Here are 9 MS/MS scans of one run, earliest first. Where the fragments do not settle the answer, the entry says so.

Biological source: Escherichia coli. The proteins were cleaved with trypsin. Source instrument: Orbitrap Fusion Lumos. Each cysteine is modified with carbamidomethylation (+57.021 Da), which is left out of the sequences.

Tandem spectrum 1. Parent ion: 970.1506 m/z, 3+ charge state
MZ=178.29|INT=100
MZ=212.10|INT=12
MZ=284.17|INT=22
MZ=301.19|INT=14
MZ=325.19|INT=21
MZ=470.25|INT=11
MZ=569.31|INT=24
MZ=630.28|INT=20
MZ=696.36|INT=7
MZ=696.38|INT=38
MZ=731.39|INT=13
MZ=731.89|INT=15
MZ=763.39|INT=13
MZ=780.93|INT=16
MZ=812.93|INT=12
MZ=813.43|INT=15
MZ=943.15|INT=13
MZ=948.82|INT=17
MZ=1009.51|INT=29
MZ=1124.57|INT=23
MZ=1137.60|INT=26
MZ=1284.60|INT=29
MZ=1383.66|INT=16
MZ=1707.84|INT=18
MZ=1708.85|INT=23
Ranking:
* RM(ox)EAAGKPTDKPNLVCGPVQICWHK [90%]
Bond coverage: 7 of 24
Matched peaks: [(696.38, "b7-CH4SO"), (1284.60, "y10"), (1009.51, "b10-CH4SO"), (1137.60, "b11-CH4SO"), (1708.85, "y14 isotope"), (1124.57, "y9"), (284.17, "y2"), (325.19, "int(PNL)"), (630.28, "y4"), (1707.84, "y14"), (948.82, "prec-CH4SO(3+)"), (1383.66, "y11"), (813.43, "b15(2+) isotope"), (763.39, "b14(2+)"), (812.93, "b15(2+)"), (470.25, "y3")]

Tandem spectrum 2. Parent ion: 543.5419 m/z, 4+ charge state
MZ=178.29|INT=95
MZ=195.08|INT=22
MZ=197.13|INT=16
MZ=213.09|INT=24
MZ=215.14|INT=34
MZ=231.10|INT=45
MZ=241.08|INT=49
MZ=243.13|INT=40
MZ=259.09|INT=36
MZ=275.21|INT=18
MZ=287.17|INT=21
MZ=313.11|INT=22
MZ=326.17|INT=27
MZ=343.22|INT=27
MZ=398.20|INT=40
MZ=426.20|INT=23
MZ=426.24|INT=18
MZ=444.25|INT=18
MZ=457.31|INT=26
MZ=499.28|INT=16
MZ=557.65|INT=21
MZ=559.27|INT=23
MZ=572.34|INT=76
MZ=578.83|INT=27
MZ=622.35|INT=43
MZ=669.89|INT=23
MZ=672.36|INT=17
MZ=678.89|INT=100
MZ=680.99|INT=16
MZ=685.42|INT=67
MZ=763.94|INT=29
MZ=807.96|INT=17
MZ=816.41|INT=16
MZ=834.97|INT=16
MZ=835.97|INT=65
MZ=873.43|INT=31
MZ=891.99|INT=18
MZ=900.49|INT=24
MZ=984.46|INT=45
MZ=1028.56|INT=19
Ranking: no peptide assigned

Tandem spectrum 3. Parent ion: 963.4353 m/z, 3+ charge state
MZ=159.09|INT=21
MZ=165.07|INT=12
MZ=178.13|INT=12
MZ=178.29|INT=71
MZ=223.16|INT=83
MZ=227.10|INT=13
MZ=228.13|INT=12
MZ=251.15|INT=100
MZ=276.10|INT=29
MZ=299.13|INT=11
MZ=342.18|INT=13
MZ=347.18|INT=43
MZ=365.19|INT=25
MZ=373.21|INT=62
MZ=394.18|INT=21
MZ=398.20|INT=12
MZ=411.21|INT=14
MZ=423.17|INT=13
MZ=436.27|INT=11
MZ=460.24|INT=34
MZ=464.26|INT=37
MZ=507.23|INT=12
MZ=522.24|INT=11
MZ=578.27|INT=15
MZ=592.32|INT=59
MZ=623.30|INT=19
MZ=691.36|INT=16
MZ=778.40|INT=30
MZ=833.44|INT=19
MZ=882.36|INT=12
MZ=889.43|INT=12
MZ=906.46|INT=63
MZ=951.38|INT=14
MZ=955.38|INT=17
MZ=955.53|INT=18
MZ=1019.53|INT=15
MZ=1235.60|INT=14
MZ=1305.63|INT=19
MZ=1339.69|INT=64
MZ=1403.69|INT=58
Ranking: no peptide assigned

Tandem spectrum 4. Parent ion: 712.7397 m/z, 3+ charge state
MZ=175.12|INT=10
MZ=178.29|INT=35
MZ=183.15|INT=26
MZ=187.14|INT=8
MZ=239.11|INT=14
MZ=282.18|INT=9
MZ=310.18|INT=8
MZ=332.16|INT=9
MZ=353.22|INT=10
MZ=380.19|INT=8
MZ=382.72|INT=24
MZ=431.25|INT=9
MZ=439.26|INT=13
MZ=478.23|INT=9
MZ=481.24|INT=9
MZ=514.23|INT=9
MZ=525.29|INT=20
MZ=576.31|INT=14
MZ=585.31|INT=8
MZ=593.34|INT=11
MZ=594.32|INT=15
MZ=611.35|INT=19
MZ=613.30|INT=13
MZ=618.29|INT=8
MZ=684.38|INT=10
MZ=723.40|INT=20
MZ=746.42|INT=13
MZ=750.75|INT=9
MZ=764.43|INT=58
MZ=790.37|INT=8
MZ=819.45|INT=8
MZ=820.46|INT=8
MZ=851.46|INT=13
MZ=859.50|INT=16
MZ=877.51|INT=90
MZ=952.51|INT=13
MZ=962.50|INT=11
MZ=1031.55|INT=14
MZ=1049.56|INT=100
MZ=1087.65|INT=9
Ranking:
* ELHTIK(ac)LPLPTQYQTAIK [99%]
Bond coverage: 9 of 17
Matched peaks: [(1049.56, "y9"), (877.51, "b7"), (764.43, "b6"), (382.72, "b6(2+)"), (525.29, "y9(2+)"), (723.40, "y6"), (859.50, "b7-H2O"), (594.32, "b5"), (576.31, "b5-H2O"), (1031.55, "y9-H2O"), (439.26, "b7(2+)"), (851.46, "y7"), (952.51, "y8"), (746.42, "b6-H2O"), (481.24, "b4"), (1087.65, "b9"), (380.19, "b3"), (618.29, "int(PTQYQ)")]

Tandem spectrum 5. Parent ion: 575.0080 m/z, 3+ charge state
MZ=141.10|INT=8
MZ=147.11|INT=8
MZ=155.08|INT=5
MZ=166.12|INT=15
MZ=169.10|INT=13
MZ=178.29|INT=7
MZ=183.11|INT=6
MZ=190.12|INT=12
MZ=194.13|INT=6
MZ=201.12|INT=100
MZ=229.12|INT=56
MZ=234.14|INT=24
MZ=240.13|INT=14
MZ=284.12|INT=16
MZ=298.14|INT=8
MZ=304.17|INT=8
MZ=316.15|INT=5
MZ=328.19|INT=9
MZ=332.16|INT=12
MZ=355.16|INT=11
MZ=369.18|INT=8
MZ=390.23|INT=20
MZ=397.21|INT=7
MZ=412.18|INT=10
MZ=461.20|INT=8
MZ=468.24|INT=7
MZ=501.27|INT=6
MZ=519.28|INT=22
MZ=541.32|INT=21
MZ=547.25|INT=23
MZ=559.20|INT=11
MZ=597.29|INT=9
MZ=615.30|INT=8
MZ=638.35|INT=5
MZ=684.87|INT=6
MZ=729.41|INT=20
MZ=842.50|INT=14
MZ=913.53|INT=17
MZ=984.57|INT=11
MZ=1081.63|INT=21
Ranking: no confident match

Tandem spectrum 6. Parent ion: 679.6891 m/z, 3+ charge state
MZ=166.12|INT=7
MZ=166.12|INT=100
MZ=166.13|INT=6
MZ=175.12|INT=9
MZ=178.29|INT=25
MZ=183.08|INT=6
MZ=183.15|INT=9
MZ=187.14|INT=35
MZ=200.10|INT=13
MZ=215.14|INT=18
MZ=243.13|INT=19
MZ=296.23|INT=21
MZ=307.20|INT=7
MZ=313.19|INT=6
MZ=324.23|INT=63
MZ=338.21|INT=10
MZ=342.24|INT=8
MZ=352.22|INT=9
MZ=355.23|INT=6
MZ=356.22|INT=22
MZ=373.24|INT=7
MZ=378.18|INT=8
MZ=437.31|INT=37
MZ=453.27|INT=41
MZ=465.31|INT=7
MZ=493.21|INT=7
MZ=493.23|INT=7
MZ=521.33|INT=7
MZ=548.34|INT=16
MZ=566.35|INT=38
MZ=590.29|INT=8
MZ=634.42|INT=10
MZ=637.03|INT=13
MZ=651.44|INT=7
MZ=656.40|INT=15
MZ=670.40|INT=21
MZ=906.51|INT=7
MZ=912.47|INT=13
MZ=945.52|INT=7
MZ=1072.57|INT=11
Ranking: not identified

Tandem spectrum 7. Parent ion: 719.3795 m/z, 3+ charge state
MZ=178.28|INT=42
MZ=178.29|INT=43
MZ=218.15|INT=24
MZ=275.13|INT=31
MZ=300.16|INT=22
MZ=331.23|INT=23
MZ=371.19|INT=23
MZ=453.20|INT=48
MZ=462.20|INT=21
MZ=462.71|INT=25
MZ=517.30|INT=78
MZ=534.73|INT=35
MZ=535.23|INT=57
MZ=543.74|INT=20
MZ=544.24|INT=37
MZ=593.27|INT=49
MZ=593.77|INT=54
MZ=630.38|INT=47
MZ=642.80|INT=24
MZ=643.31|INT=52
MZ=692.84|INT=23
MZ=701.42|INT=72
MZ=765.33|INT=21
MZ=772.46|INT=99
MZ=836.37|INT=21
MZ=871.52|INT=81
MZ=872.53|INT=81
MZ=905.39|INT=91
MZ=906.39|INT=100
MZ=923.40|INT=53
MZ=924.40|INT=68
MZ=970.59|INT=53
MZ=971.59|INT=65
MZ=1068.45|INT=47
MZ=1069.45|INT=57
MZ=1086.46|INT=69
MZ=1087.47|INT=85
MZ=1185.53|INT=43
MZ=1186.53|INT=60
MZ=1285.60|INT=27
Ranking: unassigned

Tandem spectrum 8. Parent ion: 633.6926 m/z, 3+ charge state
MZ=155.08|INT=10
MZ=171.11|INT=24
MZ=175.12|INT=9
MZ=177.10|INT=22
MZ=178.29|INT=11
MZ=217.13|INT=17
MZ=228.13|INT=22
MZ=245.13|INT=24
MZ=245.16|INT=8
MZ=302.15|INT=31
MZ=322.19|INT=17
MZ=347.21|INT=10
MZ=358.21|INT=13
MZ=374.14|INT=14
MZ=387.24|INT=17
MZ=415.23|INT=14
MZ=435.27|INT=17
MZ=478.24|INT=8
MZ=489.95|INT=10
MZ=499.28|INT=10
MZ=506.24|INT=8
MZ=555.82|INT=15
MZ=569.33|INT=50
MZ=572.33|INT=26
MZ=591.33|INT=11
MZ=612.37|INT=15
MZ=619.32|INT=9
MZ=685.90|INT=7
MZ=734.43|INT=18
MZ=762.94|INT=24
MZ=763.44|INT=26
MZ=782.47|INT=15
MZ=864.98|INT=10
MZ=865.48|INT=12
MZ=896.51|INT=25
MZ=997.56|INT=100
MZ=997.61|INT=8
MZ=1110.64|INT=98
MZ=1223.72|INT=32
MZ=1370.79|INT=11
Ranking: no reliable match

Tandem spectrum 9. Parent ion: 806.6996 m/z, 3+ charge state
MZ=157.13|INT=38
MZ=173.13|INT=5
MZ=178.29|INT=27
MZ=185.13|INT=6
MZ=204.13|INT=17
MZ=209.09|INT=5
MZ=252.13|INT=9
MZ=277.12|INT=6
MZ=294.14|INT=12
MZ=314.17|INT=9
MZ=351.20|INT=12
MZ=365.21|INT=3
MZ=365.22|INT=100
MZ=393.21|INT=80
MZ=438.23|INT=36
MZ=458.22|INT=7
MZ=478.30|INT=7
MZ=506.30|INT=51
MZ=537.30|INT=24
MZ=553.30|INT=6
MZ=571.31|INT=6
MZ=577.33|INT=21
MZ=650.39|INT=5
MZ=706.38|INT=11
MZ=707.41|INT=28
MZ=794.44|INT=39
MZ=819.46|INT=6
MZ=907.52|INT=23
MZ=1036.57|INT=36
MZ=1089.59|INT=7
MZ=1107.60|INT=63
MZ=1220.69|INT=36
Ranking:
* NCTDDVWVYDLRTNMPSFGK [55%]
Matched peaks: [(438.23, "y4"), (204.13, "y2"), (351.20, "y3")]